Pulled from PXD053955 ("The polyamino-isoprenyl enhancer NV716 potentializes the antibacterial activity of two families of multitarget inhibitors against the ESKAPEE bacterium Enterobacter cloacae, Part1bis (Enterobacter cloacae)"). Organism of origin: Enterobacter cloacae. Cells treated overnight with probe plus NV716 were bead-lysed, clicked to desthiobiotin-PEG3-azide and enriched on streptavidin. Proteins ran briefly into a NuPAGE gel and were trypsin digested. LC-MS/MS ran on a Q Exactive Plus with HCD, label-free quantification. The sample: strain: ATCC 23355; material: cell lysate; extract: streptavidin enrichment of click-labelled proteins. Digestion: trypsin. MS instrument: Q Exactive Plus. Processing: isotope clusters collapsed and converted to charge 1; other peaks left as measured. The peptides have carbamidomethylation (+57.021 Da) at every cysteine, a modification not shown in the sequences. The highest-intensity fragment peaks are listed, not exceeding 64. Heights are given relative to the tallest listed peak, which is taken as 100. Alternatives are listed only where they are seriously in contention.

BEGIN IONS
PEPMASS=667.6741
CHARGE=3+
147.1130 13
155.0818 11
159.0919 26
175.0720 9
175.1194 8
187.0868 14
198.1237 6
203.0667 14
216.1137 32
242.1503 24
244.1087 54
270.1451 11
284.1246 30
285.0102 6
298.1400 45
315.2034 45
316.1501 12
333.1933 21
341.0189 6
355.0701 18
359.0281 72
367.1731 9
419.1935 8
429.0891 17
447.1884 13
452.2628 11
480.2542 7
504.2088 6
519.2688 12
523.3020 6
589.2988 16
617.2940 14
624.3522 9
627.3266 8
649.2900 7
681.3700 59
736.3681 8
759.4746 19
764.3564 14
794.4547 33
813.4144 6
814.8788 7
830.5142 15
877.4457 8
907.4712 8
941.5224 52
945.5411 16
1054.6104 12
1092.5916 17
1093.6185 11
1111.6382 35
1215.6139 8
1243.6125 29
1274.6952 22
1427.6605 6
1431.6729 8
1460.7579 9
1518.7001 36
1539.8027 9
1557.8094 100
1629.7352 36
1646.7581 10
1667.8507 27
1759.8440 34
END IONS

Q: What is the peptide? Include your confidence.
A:
1) DSLQPGEYGLFLGTAHPAK | near certain

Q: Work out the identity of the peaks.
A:
1557.8094: y15
681.3700: y7
941.5224: y9
298.1400: b3-H2O
315.2034: y3
1111.6382: y11
794.4547: y8
284.1246: PGE internal
1667.8507: y16-H2O
242.1503: LQ internal
1274.6952: y12
203.0667: b2
617.2940: PGEYGL internal
447.1884: PGEY internal
147.1130: y1
316.1501: b3
1054.6104: y10
452.2628: y4
155.0818: PG internal
1093.6185: y11-H2O
1460.7579: y14
624.3522: y6
367.1731: GTAH internal
1539.8027: y15-H2O
175.0720: a2
504.2088: PGEYG internal
523.3020: y5

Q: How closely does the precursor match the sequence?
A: The calculated m/z is 667.6741, so the error is +0.1 ppm.

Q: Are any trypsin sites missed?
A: None present.

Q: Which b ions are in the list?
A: b2 and b3.